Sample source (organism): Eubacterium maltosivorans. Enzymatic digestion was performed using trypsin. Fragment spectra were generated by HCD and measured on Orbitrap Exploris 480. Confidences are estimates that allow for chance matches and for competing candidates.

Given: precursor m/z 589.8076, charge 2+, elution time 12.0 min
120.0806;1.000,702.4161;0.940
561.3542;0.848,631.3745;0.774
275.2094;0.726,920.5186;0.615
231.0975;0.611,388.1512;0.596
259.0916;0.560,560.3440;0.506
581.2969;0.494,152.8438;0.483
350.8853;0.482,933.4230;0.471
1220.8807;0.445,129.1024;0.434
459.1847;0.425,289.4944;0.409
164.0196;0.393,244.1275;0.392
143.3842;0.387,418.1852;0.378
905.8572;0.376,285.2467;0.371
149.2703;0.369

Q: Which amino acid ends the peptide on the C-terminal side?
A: The residue is lysine (K).

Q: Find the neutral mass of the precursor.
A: Mass (neutral) 1177.601 Da, computed as (m/z − 1.00728) × 2.

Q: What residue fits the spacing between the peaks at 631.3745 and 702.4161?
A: They sit 71.0416 apart, and that matches alanine (A) (residue mass 71.0371).

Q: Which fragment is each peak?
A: 120.0806: immonium F, 129.1024: y1-18, 231.0975: a2, 244.1275: DK internal, 259.0916: b2, 275.2094: y2, 388.1512: b3-18, 459.1847: b4-18, 560.3440: y5, 581.2969: precursor-17(2+), 631.3745: y6, 702.4161: y7, 920.5186: y9

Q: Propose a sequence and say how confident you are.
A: EEFAAAGLDKK (confidence 99%)